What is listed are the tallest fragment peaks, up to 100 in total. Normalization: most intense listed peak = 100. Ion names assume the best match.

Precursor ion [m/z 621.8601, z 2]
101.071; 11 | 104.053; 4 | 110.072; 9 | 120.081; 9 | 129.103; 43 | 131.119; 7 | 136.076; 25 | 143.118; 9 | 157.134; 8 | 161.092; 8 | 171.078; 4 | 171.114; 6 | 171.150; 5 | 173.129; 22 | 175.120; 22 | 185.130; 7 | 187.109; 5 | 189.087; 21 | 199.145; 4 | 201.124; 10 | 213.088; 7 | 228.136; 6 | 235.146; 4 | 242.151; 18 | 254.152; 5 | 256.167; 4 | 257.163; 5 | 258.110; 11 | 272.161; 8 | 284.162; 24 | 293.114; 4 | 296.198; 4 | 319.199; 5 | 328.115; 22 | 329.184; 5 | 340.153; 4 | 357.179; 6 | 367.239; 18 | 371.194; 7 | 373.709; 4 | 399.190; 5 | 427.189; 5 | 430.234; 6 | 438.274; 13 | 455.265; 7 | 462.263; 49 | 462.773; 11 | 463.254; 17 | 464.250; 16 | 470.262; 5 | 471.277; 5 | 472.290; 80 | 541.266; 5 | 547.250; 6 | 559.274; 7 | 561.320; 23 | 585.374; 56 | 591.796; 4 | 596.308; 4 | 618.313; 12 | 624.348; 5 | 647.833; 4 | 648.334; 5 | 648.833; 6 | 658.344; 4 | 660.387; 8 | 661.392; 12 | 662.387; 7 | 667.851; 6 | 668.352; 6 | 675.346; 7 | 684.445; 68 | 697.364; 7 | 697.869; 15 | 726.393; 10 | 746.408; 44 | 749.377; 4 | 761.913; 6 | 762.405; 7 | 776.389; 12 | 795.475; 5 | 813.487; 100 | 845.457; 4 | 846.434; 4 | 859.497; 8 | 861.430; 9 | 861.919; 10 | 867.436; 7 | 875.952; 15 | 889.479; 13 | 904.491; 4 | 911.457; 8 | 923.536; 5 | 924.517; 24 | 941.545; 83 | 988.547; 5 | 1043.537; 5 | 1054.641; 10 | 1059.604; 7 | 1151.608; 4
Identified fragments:
175.12 y1
472.29 y4
585.37 y5
684.45 y6
813.49 y7
941.55 y8
471.28 y8^2+
189.09 b2
430.23 b4
559.27 b5
658.34 b6
455.27 y4-17
795.48 y7-18
923.54 y8-18
924.52 y8-17
171.08 b2-18
284.16 b3-18
541.27 b5-18
161.09 a2
173.13 internal-SI-28
201.12 internal-SI
242.15 internal-IQ
258.11 internal-QE
329.18 internal-SIQ
357.18 internal-QEV
371.19 internal-IQE
470.26 internal-IQEV
101.07 imm. Q
First choice: TSIQEVLPVTR
Est. probability: 99%
Modified residues: none
Elemental formula: C54H95N15O18
Calculated mass: 1241.6980 Da
Precursor error: +6.2 ppm
Cleavages seen: 7 of 10
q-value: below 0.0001
Precursor neutral mass: 1241.706 Da
Order not shown by the fragments: T1-S2, P8-T10

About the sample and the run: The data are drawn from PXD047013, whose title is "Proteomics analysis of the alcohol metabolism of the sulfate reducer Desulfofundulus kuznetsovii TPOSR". Source organism: Desulfofundulus sp. TPOSR. Sample details: strain: TPOSR (DSM 110707); genome: GCF_011393055.1; material: cells; treatment: lactate (20 mM) as electron donor; time: mid-exponential phase. Proteolysis was carried out with trypsin. Spectra were acquired by HCD fragmentation; the instrument was Orbitrap Exploris 480.